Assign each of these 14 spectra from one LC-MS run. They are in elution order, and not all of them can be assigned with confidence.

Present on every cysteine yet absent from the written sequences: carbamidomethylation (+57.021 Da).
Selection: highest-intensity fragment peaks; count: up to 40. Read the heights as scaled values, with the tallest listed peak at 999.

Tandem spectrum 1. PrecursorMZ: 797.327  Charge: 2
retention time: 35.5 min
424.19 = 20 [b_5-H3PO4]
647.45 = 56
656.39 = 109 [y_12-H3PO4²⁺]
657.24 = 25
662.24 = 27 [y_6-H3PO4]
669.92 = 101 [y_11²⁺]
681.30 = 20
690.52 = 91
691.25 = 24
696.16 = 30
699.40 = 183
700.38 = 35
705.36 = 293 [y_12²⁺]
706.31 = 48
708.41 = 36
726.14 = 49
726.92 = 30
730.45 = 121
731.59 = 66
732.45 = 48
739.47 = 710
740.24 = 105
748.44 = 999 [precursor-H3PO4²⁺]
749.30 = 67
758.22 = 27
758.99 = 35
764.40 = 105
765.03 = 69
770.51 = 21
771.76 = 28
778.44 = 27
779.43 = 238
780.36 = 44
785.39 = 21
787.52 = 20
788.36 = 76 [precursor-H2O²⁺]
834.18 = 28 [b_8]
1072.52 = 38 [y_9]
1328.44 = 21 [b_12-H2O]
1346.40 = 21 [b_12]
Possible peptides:
1) SPAVS[Phospho]PSKTS[Phospho]EDTK, low
2) SPAVS[Phospho]PSKT[Phospho]SEDTK, very low
Too few site-determining ions to place the modification firmly.
Measured neutral mass: 1592.639 Da

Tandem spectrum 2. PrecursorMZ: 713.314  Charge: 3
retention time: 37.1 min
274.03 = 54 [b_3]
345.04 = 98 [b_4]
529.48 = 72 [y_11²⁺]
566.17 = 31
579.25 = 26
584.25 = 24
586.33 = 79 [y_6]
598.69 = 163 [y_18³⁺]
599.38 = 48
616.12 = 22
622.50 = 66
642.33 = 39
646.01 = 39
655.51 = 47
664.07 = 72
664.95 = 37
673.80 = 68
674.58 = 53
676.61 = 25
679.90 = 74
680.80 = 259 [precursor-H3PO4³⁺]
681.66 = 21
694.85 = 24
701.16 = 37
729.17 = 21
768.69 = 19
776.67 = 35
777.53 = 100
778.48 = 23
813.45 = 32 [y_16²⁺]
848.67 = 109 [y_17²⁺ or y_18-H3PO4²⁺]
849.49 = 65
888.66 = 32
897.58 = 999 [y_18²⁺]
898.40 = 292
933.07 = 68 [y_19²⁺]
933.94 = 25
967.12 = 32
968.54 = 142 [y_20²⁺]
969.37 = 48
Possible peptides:
1) SDAAPAAS[Phospho]DSKPSSAEPAPSSK, very low
2) SDAAPAASDSKPSS[Phospho]AEPAPSSK, very low
3) SDAAPAASDS[Phospho]KPSSAEPAPSSK, very low
4) SDAAPAASDSKPS[Phospho]SAEPAPSSK, very low
Too few site-determining ions to place the modification firmly.
Protein's organism: Mus musculus | Measured neutral mass: 2136.920 Da

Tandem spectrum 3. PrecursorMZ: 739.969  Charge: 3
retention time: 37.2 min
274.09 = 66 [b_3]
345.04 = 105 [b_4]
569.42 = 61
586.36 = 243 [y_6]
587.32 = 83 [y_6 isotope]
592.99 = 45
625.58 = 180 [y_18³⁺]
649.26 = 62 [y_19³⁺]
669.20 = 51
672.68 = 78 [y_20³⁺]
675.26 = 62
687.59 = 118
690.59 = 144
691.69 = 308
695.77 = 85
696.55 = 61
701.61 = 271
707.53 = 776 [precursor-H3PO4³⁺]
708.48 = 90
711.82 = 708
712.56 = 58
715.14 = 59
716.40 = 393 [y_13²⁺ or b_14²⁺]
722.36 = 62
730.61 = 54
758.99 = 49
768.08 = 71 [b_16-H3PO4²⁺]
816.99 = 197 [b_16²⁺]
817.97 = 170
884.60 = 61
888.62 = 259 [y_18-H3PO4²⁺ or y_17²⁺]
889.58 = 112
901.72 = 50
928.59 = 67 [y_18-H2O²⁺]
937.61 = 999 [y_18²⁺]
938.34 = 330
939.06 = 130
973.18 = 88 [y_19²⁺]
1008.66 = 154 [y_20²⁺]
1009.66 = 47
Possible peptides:
1) SDAAPAASDS[Phospho]KPSS[Phospho]AEPAPSSK, very low
2) SDAAPAASDS[Phospho]KPS[Phospho]SAEPAPSSK, very low
3) SDAAPAAS[Phospho]DSKPSS[Phospho]AEPAPSSK, very low
4) SDAAPAASDSKPS[Phospho]S[Phospho]AEPAPSSK, very low
Too few site-determining ions to place the modification firmly.
Measured neutral mass: 2216.885 Da

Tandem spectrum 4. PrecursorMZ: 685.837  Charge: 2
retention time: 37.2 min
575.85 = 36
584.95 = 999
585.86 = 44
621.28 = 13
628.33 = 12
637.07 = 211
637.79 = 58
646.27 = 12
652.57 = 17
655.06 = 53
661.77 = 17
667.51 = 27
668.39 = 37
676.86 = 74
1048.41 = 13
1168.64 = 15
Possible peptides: no confident match
Measured neutral mass: 1369.659 Da

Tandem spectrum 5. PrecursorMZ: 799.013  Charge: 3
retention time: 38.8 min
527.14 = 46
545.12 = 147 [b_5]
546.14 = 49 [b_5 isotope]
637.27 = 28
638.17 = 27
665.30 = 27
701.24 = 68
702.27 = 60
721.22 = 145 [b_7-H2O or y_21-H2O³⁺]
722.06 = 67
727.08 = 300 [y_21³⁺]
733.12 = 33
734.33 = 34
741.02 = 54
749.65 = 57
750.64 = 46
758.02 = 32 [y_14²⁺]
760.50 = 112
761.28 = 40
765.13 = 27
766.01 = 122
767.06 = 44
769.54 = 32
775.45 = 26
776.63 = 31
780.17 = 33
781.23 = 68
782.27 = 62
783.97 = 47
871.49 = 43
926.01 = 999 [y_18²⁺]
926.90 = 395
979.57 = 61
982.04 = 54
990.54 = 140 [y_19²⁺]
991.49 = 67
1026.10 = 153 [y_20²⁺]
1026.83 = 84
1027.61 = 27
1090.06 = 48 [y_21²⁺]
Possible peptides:
1) SEQAEPPAAADTHEAGDQNEAEK, high
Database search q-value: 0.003 | Measured neutral mass: 2394.017 Da

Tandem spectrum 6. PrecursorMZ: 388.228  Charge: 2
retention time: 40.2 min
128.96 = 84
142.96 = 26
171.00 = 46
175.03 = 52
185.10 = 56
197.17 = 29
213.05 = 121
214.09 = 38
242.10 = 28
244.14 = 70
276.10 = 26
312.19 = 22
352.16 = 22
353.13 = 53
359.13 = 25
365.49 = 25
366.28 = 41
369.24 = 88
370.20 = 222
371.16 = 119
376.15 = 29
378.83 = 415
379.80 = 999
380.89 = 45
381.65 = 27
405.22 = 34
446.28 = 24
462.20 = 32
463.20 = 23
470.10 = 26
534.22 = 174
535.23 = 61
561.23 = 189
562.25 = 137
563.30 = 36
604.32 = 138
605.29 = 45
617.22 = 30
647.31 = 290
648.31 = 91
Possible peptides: unidentified
Measured neutral mass: 774.441 Da

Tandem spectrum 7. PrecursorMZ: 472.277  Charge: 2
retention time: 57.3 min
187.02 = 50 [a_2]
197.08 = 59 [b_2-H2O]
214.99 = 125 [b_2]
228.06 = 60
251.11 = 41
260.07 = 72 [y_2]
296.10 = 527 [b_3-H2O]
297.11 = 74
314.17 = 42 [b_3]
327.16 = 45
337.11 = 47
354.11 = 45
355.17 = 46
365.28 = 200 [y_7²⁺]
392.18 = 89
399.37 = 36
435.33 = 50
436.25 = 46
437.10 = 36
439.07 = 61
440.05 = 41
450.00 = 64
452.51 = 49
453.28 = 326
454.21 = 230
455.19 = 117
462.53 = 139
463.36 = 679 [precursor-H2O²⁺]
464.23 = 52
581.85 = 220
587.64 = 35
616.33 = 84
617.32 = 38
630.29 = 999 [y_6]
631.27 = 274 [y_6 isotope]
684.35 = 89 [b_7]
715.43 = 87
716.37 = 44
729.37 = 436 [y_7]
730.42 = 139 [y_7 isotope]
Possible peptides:
1) LTVPSADLK, low
Measured neutral mass: 942.539 Da

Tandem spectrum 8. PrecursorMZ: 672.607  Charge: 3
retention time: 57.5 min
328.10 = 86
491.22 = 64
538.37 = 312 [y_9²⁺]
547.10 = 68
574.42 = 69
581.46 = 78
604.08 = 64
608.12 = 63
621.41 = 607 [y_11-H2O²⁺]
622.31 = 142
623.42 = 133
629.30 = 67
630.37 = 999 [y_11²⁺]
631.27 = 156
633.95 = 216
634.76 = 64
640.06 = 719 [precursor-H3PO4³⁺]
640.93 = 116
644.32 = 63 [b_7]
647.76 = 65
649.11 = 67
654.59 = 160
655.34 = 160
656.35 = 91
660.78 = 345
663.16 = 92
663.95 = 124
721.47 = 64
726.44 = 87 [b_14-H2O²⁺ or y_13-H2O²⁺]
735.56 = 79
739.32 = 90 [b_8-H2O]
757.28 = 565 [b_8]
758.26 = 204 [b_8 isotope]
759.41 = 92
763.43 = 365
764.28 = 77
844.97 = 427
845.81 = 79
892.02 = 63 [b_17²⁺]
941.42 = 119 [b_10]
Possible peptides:
1) MGPSSSPIPSPS[Phospho]PS[Phospho]PTDSK, low
2) MGPSSSPIPSPS[Phospho]PSPTDS[Phospho]K, very low
3) MGPSSSPIPS[Phospho]PS[Phospho]PSPTDSK, very low
4) MGPSSSPIPS[Phospho]PSPS[Phospho]PTDSK, very low
Too few site-determining ions to place the modification firmly.
Measured neutral mass: 2014.799 Da

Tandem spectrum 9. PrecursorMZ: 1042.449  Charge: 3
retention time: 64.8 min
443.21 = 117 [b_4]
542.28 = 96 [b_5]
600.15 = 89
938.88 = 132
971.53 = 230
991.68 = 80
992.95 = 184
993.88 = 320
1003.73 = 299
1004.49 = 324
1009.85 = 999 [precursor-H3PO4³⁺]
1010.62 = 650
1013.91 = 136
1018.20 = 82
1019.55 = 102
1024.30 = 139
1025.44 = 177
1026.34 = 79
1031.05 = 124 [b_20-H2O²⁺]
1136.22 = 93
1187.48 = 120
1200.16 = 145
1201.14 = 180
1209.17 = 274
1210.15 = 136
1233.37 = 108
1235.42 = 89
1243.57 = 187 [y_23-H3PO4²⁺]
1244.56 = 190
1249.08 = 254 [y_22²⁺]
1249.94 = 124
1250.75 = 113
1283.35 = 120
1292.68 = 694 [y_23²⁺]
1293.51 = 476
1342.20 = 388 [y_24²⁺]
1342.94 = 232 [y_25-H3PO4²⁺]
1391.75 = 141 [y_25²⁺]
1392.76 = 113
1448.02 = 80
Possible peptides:
1) TLEVVSPSQSVTGSAGHT[Phospho]PYYQS[Phospho]PTDEK, very low
2) TLEVVSPS[Phospho]QSVTGSAGHTPYYQS[Phospho]PTDEK, very low
3) TLEVVSPSQS[Phospho]VTGSAGHTPYYQS[Phospho]PTDEK, very low
4) TLEVVS[Phospho]PSQSVTGSAGHTPYYQS[Phospho]PTDEK, very low
Too few site-determining ions to place the modification firmly.
Measured neutral mass: 3124.325 Da

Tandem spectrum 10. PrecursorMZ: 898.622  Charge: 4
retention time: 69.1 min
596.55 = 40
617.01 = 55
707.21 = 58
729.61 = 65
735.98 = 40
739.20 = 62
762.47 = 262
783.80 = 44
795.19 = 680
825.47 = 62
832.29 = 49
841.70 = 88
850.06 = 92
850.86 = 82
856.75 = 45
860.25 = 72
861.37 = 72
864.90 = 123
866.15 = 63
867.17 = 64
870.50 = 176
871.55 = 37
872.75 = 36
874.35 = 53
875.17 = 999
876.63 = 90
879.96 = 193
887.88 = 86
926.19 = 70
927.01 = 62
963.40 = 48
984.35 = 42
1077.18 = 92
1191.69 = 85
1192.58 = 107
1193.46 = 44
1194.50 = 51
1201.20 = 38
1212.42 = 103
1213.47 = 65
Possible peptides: not identified
Measured neutral mass: 3590.459 Da

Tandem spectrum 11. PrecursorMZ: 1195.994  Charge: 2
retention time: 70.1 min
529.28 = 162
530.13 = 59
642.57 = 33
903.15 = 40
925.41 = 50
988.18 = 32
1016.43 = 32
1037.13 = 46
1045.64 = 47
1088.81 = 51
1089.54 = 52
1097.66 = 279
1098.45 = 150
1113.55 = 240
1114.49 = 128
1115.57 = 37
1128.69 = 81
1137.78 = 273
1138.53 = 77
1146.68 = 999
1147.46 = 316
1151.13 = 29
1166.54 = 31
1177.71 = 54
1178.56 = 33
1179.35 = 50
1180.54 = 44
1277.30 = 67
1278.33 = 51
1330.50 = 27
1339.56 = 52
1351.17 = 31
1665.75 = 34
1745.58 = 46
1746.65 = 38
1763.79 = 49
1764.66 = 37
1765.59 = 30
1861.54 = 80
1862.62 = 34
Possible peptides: no reliable match
Measured neutral mass: 2389.973 Da

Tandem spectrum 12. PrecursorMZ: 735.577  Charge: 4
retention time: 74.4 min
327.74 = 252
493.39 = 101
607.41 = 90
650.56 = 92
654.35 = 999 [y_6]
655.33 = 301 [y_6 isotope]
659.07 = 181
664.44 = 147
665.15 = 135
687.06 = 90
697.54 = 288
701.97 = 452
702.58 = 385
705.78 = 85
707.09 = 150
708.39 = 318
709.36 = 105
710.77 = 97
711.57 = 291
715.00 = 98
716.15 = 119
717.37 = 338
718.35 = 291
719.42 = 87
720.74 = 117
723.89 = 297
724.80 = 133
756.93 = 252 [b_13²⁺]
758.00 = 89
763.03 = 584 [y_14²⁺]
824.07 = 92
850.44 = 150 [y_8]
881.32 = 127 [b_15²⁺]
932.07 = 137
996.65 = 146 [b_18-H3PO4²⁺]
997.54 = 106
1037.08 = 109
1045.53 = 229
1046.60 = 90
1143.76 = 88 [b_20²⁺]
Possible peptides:
1) TYET[Phospho]PPPS[Phospho]PGLDPTFSNQPVPPDAVR, low
2) T[Phospho]YETPPPS[Phospho]PGLDPTFSNQPVPPDAVR, very low
3) TY[Phospho]ETPPPS[Phospho]PGLDPTFSNQPVPPDAVR, very low
Too few site-determining ions to place the modification firmly.
Measured neutral mass: 2938.279 Da

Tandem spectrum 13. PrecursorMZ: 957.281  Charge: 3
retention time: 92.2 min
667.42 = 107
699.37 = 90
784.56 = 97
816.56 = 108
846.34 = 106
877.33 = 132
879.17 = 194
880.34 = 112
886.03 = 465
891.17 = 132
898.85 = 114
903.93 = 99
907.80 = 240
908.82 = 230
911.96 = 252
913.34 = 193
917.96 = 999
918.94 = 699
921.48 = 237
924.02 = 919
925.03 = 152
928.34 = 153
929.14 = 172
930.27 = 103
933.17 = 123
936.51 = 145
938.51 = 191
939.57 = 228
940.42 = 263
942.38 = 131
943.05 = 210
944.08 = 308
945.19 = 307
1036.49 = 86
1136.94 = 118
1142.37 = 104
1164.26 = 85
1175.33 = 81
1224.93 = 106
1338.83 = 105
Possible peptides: unassigned
Measured neutral mass: 2868.821 Da

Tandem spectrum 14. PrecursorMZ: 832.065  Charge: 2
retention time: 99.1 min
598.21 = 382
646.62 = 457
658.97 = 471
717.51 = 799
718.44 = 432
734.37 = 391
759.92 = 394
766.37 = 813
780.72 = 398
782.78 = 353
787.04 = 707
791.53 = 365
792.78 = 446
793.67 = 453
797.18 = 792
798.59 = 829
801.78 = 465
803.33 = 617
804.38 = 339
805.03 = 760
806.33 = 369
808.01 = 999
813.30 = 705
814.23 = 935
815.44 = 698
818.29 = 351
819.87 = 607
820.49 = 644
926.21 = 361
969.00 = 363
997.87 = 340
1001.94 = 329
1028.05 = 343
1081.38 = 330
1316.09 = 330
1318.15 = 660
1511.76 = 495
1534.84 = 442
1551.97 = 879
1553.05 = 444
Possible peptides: no peptide assigned
Measured neutral mass: 1662.115 Da

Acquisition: Material from Mus musculus was analysed. Hippocampus lysed in 2% SDS with protease/phosphatase inhibitors, FASP digestion with LysC/trypsin, C18 desalting, TiO2 phosphopeptide enrichment; 300 ng injected, randomized; NanoAcquity UPLC with Orbitrap Elite LC-MS/MS. Experimental condition: material: hippocampus; time: 9 months of age; extract: TiO2-enriched phosphopeptides. Proteolysis was carried out with trypsin. Spectra were acquired by CID fragmentation; the instrument was LTQ Orbitrap Elite. Low-resolution MS/MS; allow 0.5 m/z on fragment masses.